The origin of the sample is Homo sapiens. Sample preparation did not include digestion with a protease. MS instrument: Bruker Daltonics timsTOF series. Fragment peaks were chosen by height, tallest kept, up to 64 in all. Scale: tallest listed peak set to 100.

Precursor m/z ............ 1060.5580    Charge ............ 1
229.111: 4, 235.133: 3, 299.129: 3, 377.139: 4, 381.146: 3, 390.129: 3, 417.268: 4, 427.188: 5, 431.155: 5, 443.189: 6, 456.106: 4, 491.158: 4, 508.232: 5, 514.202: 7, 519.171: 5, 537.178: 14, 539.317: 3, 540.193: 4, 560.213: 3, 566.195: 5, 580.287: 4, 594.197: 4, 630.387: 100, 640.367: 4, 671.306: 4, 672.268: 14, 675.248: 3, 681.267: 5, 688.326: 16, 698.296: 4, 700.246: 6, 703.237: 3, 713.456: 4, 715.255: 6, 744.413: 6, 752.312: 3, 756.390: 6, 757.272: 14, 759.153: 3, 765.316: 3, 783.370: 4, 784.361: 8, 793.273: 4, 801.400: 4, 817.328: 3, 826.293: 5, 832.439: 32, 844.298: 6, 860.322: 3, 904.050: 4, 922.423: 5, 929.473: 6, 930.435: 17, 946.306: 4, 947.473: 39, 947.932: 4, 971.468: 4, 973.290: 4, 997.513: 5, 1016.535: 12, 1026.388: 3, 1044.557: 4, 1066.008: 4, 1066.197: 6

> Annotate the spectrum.
y5 630.387, y7 +SD 832.439, b2 +VE 229.111, b6 688.326, b7 +I 801.400, b8 +Q 929.473, b5-18 514.202, b6-17 671.306, b7-18 783.370, b7-17 784.361

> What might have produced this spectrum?
VESDTRIQL
Certainty: firm, 99%

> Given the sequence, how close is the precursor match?
Referenced to the computed m/z of 1060.5633, the error is -5.0 ppm.

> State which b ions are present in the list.
b2, b6, b7 and b8.

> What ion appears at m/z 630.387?
Assignment for m/z 630.387: y5, i.e. the last 5 residues (TRIQL), charge 1+.